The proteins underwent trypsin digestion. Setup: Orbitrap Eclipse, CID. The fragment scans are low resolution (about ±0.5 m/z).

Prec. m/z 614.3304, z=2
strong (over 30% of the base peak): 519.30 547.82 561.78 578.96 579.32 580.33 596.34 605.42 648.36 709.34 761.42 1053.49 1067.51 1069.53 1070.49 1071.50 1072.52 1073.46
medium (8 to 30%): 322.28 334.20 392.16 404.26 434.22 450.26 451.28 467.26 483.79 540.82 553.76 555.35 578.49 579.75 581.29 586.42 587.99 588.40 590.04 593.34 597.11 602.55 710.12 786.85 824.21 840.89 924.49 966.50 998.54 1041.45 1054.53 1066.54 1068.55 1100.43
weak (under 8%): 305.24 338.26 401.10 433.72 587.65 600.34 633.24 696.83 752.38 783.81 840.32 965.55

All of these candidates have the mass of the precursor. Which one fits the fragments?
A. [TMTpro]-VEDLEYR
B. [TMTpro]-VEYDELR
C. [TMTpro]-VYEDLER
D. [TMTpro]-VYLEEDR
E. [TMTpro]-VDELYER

E, namely [TMTpro]-VDELYER.

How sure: high
What each peak is: [(709.34, "y5"), (519.30, "b2"), (605.42, "precursor-H2O^2"), (1053.49, "b6"), (580.33, "y4"), (761.42, "b4"), (648.36, "b3"), (924.49, "b5"), (581.29, "y4+i"), (450.26, "y3-NH3"), (467.26, "y3"), (404.26, "b1"), (1054.53, "b6+i")]